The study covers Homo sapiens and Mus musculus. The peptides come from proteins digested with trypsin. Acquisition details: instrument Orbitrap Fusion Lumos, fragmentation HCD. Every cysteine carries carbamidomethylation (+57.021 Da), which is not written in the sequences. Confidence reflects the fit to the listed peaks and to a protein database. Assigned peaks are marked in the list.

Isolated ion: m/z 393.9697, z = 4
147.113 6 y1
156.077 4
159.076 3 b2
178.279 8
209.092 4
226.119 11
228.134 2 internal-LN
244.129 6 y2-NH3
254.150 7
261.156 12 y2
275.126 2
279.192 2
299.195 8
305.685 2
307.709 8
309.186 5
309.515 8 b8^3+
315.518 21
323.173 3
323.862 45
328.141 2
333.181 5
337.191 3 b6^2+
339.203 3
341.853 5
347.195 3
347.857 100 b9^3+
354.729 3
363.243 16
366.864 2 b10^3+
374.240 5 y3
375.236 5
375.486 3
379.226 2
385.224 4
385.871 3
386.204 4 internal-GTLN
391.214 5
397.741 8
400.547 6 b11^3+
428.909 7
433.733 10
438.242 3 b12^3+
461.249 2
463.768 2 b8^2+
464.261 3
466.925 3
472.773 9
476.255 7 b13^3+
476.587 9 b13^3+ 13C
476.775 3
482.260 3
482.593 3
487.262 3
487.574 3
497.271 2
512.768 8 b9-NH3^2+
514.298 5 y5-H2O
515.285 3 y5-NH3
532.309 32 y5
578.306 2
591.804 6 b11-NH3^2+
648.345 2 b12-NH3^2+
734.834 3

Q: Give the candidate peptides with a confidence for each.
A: GTTRTRPRN[Deamidated]GTLNK
P(correct): 90%
Lower-ranked matches: GTTRTRPR[Deamidated]NGTLNK 5%
The peaks do not settle the modification site.

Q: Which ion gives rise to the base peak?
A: The m/z 347.857 peak is b9^3+, meaning the first 9 residues (GTTRTRPRN), charge 3+.